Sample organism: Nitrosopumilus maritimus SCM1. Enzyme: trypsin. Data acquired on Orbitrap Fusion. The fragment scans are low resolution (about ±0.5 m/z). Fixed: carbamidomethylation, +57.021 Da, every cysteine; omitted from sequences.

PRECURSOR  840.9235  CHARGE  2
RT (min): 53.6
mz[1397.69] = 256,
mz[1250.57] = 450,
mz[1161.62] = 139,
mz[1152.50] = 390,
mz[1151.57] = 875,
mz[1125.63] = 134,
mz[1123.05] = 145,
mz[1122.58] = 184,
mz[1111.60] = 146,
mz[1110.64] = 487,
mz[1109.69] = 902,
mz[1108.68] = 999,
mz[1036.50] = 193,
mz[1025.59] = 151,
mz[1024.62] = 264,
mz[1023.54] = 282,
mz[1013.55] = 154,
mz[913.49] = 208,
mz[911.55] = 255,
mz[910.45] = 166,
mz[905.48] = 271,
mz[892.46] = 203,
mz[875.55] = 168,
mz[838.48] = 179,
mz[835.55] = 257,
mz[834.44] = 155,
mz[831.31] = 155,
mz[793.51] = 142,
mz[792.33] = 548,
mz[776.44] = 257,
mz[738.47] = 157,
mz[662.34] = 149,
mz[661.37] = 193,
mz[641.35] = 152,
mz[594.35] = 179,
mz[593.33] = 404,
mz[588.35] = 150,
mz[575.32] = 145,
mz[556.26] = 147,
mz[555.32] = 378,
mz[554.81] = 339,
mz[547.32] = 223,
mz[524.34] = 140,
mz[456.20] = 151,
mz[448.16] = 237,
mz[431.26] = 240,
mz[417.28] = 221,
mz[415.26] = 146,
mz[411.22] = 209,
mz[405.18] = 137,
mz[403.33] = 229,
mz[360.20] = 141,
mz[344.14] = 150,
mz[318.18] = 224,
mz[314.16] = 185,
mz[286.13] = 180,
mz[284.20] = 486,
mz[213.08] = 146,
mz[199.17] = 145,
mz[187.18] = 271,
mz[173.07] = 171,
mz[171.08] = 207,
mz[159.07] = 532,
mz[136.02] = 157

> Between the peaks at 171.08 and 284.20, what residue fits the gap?
Taking the difference yields 113.12, in agreement with leucine or isoleucine (L/I), residue mass 113.08.

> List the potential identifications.
IGLFVDMIMAENAEK
Confidence in the match: 0.99

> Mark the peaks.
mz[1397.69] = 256 [y12],
mz[1250.57] = 450 [y11],
mz[1161.62] = 139 [n/a],
mz[1152.50] = 390 [y10 13C],
mz[1151.57] = 875 [y10],
mz[1125.63] = 134 [n/a],
mz[1123.05] = 145 [n/a],
mz[1122.58] = 184 [n/a],
mz[1111.60] = 146 [n/a],
mz[1110.64] = 487 [n/a],
mz[1109.69] = 902 [n/a],
mz[1108.68] = 999 [n/a],
mz[1036.50] = 193 [y9],
mz[1025.59] = 151 [n/a],
mz[1024.62] = 264 [n/a],
mz[1023.54] = 282 [n/a],
mz[1013.55] = 154 [n/a],
mz[913.49] = 208 [n/a],
mz[911.55] = 255 [n/a],
mz[910.45] = 166 [n/a],
mz[905.48] = 271 [y8],
mz[892.46] = 203 [n/a],
mz[875.55] = 168 [n/a],
mz[838.48] = 179 [n/a],
mz[835.55] = 257 [n/a],
mz[834.44] = 155 [n/a],
mz[831.31] = 155 [n/a],
mz[793.51] = 142 [y7 13C],
mz[792.33] = 548 [y7],
mz[776.44] = 257 [b7],
mz[738.47] = 157 [n/a],
mz[662.34] = 149 [n/a],
mz[661.37] = 193 [y6],
mz[641.35] = 152 [n/a],
mz[594.35] = 179 [n/a],
mz[593.33] = 404 [n/a],
mz[588.35] = 150 [n/a],
mz[575.32] = 145 [n/a],
mz[556.26] = 147 [n/a],
mz[555.32] = 378 [n/a],
mz[554.81] = 339 [n/a],
mz[547.32] = 223 [n/a],
mz[524.34] = 140 [n/a],
mz[456.20] = 151 [n/a],
mz[448.16] = 237 [n/a],
mz[431.26] = 240 [b4],
mz[417.28] = 221 [n/a],
mz[415.26] = 146 [n/a],
mz[411.22] = 209 [n/a],
mz[405.18] = 137 [n/a],
mz[403.33] = 229 [a4],
mz[360.20] = 141 [n/a],
mz[344.14] = 150 [n/a],
mz[318.18] = 224 [n/a],
mz[314.16] = 185 [n/a],
mz[286.13] = 180 [n/a],
mz[284.20] = 486 [b3],
mz[213.08] = 146 [n/a],
mz[199.17] = 145 [n/a],
mz[187.18] = 271 [n/a],
mz[173.07] = 171 [n/a],
mz[171.08] = 207 [b2],
mz[159.07] = 532 [n/a],
mz[136.02] = 157 [n/a]

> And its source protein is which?
pyruvate, phosphate dikinase (Nmar_0951, A9A2D6), residues 575 to 589.

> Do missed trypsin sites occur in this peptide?
Zero missed sites.

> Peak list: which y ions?
y6, y7, y8, y9, y10, y11 and y12.